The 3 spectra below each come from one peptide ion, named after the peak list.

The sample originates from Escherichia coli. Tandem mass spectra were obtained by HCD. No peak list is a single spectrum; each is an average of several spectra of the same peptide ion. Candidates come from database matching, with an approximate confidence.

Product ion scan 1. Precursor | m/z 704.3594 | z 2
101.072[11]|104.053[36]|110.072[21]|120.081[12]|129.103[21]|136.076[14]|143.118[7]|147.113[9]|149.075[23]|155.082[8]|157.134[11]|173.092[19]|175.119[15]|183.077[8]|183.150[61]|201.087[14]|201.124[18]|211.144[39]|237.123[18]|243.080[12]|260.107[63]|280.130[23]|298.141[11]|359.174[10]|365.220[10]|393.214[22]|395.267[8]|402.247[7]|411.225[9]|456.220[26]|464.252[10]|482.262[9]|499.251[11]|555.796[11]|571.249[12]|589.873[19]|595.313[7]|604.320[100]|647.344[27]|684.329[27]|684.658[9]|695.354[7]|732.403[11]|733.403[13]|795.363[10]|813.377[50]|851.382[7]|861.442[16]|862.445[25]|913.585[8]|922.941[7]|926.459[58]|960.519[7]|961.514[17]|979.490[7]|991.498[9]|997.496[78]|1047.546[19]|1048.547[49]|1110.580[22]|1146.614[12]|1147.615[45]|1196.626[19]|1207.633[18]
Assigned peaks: 110.072 = H immonium | 129.103 = y1-18 | 147.113 = y1 | 173.092 = a2 | 183.077 = b2-18 | 183.150 = int PL-28 | 201.087 = b2 | 211.144 = int PL | 280.130 = b3-18 | 298.141 = b3 | 393.214 = b4-18 | 395.267 = int PLAI | 411.225 = b4 | 456.220 = y3 | 464.252 = b5-18 | 482.262 = b5 | 499.251 = y8(2+) | 555.796 = y9(2+) | 571.249 = y4 | 595.313 = y10-18(2+) | 604.320 = y10(2+) | 684.329 = y5 | 695.354 = precursor-18(2+) | 795.363 = y6-18 | 813.377 = y6 | 926.459 = y7 | 979.490 = y8-18 | 997.496 = y8 | 1110.580 = y9 | 1207.633 = y10
What it could be: {"EAPLAIELDH[+57.0215]DK": 0.85, "EAPLAIELDHD[+57.0215]K": 0.10}
Same sequence; the site is what is uncertain.
Formula: C61H98N16O22 | Share of listed intensity explained: 55% | Species: Escherichia coli

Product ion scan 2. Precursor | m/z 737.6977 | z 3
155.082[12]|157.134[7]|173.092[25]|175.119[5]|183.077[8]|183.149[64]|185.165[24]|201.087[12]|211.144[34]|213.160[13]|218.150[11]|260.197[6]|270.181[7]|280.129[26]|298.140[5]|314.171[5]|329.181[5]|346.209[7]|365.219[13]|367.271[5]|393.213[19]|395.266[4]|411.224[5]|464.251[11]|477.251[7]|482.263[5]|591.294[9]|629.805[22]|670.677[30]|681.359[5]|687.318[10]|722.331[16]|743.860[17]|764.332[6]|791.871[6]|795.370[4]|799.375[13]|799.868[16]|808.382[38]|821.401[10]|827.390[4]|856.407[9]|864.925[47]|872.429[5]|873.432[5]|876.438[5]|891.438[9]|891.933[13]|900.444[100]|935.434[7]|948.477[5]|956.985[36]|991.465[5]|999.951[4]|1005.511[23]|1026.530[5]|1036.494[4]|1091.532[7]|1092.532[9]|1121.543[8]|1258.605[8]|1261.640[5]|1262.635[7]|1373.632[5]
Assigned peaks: 173.092 = a2 | 183.077 = b2-18 | 201.087 = b2 | 218.150 = y2 | 280.129 = b3-18 | 298.140 = b3 | 314.171 = int AIE | 329.181 = y3-17 | 346.209 = y3 | 393.213 = b4-18 | 395.266 = int PLAI | 411.224 = b4 | 464.251 = b5-18 | 477.251 = y4 | 482.263 = b5 | 591.294 = y5 | 722.331 = y6 | 799.868 = y13-18(2+) | 821.401 = y7 | 856.407 = y14-18(2+) | 891.933 = y15-18(2+) | 948.477 = y16-18(2+)
What it could be: {"EAPLAIELDHDK[+58.0055]VMNMQAK": 0.99}
Formula: C94H155N25O32S2 | Share of listed intensity explained: 26% | Species: Escherichia coli

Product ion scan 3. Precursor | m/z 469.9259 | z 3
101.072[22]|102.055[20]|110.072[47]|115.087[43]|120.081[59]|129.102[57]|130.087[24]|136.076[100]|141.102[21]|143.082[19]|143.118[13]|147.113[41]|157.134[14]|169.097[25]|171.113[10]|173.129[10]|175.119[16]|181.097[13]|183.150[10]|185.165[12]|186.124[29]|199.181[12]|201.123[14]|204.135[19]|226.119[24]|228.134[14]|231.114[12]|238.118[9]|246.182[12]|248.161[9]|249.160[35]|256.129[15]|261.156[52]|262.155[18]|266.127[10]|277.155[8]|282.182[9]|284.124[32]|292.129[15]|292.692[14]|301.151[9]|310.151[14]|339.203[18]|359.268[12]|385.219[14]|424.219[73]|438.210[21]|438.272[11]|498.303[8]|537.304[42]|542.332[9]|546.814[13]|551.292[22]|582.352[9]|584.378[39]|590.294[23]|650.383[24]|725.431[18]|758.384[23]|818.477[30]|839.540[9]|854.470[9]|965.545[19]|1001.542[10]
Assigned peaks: 115.087 = a2 | 120.081 = F immonium | 129.102 = y1-18 | 130.087 = y1-17 | 136.076 = Y immonium | 141.102 = int PA-28 | 143.082 = b2 | 147.113 = y1 | 169.097 = int PA | 186.124 = y2-18 | 204.135 = y2 | 249.160 = int IY-28 | 261.156 = y3 | 262.155 = y3 iso1 | 277.155 = int IY | 282.182 = int PAI | 301.151 = int NK[+58.0055] | 424.219 = y4 | 537.304 = y5 | 590.294 = b5 | 650.383 = y6 | 758.384 = b7 | 818.477 = y8 | 965.545 = y9
What it could be: {"AANK[+58.0055]FPAIIYGGK": 0.99}
Formula: C66H102N16O18 | Share of listed intensity explained: 57% | Species: Escherichia coli